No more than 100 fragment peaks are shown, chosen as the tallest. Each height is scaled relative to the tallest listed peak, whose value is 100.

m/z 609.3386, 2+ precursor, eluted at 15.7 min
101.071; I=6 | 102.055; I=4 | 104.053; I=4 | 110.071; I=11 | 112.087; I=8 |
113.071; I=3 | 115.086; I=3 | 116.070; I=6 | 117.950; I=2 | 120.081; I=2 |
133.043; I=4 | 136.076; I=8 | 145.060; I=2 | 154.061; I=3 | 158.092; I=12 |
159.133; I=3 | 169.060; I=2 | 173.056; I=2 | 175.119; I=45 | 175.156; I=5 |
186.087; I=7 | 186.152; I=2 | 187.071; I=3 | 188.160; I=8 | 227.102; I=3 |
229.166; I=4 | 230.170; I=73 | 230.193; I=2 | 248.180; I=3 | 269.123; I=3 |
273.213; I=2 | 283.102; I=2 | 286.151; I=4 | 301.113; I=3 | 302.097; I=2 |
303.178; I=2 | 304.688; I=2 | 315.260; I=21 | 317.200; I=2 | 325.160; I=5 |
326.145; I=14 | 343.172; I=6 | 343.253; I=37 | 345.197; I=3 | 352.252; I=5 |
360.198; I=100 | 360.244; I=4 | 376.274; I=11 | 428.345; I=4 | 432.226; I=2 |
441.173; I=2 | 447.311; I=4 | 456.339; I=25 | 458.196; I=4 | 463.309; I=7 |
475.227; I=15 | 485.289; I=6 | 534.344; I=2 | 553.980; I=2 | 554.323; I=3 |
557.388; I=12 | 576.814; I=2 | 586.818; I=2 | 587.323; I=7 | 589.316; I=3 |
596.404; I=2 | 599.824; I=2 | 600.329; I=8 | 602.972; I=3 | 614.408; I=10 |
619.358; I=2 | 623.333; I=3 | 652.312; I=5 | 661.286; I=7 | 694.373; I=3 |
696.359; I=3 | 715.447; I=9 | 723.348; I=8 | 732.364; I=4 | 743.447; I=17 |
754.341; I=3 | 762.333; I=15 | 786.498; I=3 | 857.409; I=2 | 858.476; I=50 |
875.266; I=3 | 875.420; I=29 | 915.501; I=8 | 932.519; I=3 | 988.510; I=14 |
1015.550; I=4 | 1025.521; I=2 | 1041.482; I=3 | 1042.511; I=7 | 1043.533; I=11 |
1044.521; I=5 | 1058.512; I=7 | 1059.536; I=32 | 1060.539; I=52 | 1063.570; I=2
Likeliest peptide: [TMT6plex]-LLTGEDGQR
Probability: 99%
Modified residues: a TMT 6/10/11-plex tag on the N-terminus | Theoretical neutral mass: 1216.6615 Da | Mass error: +1.0 ppm | Matched intensity: 60% | From protein: DNA polymerase delta subunit 2 (POLD2, A0A8V0Z2P7) | Order not fixed by the main ion series: none
Peak annotations: 101.071 [imm Q], 102.055 [imm E], 112.087 [imm R-NH3], 145.060 [internal DG-CO], 158.092 [y1-NH3], 169.060 [internal GE-H2O], 173.056 [internal DG], 175.119 [y1], 186.087 [internal GQ], 187.071 [internal GE], 230.170 [intact tag], 286.151 [y2-NH3], 301.113 [internal DGQ], 302.097 [internal GED], 303.178 [y2], 315.260 [a1], 343.172 [y3-NH3], 343.253 [b1], 360.198 [y3], 428.345 [a2], 456.339 [b2], 458.196 [y4-NH3], 475.227 [y4], 557.388 [b3], 596.404 [b4-H2O], 600.329 [p-H2O++], 614.408 [b4], 661.286 [y6], 743.447 [b5], 762.333 [y7], 857.409 [y8-H2O], 858.476 [b6], 875.420 [y8], 915.501 [b7]

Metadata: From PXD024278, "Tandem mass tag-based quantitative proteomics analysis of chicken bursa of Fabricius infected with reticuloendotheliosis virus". Sample origin: Gallus gallus. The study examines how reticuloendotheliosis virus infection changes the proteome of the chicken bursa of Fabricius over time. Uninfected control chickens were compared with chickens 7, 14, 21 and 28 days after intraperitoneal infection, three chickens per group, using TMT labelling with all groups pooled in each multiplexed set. Recorded for this sample: strain: specific-pathogen-free chicken; material: bursa of Fabricius; fraction: 5. Proteolysis was carried out with trypsin. The peptide ions were fragmented by HCD; the mass spectrometer was Q Exactive Plus.